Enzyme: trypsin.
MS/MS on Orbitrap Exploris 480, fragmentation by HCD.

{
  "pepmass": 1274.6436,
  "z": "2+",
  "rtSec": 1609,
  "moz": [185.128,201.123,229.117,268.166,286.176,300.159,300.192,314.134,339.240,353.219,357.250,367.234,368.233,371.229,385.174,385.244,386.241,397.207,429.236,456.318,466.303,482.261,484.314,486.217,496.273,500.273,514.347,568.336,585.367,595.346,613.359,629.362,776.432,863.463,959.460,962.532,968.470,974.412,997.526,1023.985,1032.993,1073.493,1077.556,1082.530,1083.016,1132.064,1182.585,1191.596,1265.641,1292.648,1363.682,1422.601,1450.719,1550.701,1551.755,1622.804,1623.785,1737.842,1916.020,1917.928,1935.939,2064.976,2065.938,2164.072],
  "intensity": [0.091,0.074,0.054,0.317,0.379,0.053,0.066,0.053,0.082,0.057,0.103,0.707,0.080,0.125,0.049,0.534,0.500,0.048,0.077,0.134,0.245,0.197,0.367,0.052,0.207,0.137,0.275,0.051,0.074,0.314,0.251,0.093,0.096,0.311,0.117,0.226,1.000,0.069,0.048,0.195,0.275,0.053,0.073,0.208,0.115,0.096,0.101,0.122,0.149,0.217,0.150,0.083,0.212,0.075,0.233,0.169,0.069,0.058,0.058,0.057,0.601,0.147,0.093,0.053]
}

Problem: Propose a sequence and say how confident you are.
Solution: ALTVVEPTDATSATNDVSFDKPAAK (prob. 99%)

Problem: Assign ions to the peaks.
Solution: 185.13 -> b_2; 201.12 -> y_2-NH3; 229.12 -> int VE; 268.17 -> b_3-H2O; 286.18 -> b_3; 300.19 -> int TVV; 314.13 -> int PTD; 357.25 -> a_4; 367.23 -> b_4-H2O; 368.23 -> y_4-H2O; 385.17 -> int PTDA; 385.24 -> b_4; 386.24 -> y_4; 429.24 -> int TVVE; 456.32 -> a_5; 466.30 -> b_5-H2O; 484.31 -> b_5; 486.22 -> int PTDAT; 595.35 -> b_6-H2O; 613.36 -> b_6; 629.36 -> y_6; 776.43 -> y_7; 863.46 -> y_8; 959.46 -> y_19-H2O++; 962.53 -> y_9; 968.47 -> y_19++; 997.53 -> b_10; 1023.99 -> y_20-H2O++; 1032.99 -> y_20++; 1077.56 -> y_10; 1082.53 -> y_21++; 1132.06 -> y_22++; 1182.59 -> y_23++; 1191.60 -> y_11; 1265.64 -> prec-H2O++; 1292.65 -> y_12; 1363.68 -> y_13; 1450.72 -> y_14; 1551.76 -> y_15; 1622.80 -> y_16; 1737.84 -> y_17; 1917.93 -> y_19-H2O; 1935.94 -> y_19; 2064.98 -> y_20

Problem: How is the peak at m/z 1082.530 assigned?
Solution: The peak at m/z 1082.530 is the ion y_21++, which here means the last 21 residues (VEPTDATSATNDVSFDKPAAK), charge 2+.

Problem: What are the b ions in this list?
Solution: b2, b3, b4, b5, b6 and b10.

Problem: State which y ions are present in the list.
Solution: y4, y6, y7, y8, y9, y10, y11, y12, y13, y14, y15, y16, y17, y19, y20, y21, y22 and y23.

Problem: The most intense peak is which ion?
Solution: What appears at m/z 968.470 is y_19++, namely the last 19 residues (PTDATSATNDVSFDKPAAK), charge 2+.